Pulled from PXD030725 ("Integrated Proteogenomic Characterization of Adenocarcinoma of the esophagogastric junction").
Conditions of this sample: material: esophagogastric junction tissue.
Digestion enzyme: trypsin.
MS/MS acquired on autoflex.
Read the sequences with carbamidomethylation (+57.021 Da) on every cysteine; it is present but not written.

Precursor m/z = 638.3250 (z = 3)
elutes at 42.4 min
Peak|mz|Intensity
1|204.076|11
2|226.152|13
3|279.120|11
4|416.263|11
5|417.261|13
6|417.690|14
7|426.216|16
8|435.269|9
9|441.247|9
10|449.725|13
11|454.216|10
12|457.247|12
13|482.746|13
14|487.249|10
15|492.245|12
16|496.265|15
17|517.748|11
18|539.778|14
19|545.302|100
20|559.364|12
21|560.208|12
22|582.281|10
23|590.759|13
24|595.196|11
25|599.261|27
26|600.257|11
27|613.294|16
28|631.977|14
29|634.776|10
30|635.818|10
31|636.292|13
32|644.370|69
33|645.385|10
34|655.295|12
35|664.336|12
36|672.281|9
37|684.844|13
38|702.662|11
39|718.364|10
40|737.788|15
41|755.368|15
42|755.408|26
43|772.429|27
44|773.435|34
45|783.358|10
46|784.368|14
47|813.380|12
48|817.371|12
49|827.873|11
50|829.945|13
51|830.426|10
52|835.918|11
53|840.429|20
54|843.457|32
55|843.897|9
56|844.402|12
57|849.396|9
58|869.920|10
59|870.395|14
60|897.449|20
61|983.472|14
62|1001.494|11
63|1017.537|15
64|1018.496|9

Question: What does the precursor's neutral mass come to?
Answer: Take the m/z, subtract 1.00728, multiply what remains by 3, and you get 1911.953 Da.

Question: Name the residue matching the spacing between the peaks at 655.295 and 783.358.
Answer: A difference of 128.063 is observed; it matches glutamine (Q), residue mass 128.059.

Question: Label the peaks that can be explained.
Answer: y3+ +QLR (416.263); y4+ +E (545.302); y5+ +V (644.370); y6+ +Q (772.429); y7+ +A (843.457); y9+ +SS (1017.537); y14++ (843.897); b5+ (655.295); b6+ +Q (783.358); b8+ +LS (983.472); b8++ (492.245); b12++ (684.844); b14++ +EQ (813.380); b15++ +L (869.920); y6-NH3+ (755.408); y8-NH3++ (457.247); y13-NH3++ (755.368); y14++ isotope (844.402)

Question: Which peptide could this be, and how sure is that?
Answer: ILCHMQLSSAQVEQLR
Posterior probability: 0.99

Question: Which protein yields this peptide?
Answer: Transmembrane 9 superfamily member 1 (TM9SF1, O15321), residues 105 to 120.

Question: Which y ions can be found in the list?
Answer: y3, y4, y5, y6, y7, y9 and y14.

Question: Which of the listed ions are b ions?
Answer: b5, b6, b8, b12, b14 and b15.

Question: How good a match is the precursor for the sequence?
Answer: Calc. m/z 638.3292, error -6.6 ppm.